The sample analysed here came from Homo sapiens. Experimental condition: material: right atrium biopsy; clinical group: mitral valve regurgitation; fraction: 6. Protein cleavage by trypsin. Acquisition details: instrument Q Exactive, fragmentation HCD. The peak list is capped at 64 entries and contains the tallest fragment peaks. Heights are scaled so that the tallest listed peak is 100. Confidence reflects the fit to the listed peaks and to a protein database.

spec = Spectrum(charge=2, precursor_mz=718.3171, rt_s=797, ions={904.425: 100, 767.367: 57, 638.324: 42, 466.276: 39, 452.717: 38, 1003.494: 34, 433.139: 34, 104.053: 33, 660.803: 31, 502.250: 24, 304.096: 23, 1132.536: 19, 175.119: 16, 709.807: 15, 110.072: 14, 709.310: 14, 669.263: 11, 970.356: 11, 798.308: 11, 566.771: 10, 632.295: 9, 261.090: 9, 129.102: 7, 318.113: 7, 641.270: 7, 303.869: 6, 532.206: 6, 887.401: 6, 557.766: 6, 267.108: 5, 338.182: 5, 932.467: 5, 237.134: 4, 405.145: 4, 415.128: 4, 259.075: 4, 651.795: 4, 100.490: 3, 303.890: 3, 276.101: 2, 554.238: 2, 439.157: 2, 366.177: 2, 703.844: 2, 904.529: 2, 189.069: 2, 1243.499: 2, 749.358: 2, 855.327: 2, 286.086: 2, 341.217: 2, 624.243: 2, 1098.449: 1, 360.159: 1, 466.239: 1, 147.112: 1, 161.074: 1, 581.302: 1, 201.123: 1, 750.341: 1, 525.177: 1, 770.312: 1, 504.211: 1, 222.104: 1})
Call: DGMEVHEGDKYR
Chance of being right: 99%
Mods: none
Elemental formula: C59H90N18O22S
Theoretical neutral mass: 1434.6198 Da
Bonds covered: 11 of 11
Protein: Titin (TTN, Q8WZ42)
Measured neutral mass: 1434.620 Da
Stretches of unproven order: none
Annotated peaks: 104.053 is immonium M | 110.072 is immonium H | 161.074 is int GM-CO | 175.119 is y1 | 189.069 is int GM | 237.134 is int VH | 261.090 is int ME | 267.108 is int HE | 276.101 is a3 | 286.086 is b3-H2O | 304.096 is b3 | 318.113 is int GME | 338.182 is y2 | 360.159 is int MEV | 366.177 is int EVH | 405.145 is a4 | 415.128 is b4-H2O | 433.139 is b4 | 439.157 is int HEGD | 452.717 is y7^2+ | 466.276 is y3 | 502.250 is y8^2+ | 504.211 is a5 | 532.206 is b5 | 557.766 is y9-H2O^2+ | 566.771 is y9^2+ | 581.302 is y4 | 632.295 is y10^2+ | 638.324 is y5 | 641.270 is a6 | 651.795 is y11-H2O^2+ | 660.803 is y11^2+ | 669.263 is b6 | 709.310 is p-H2O^2+ | 709.807 is p-NH3^2+ | 749.358 is y6-H2O | 750.341 is y6-NH3 | 767.367 is y6 | 770.312 is a7 | 798.308 is b7 | 855.327 is b8 | 887.401 is y7-NH3 | 904.425 is y7 | 970.356 is b9 | 1003.494 is y8 | 1098.449 is b10 | 1132.536 is y9 | 1243.499 is b11-H2O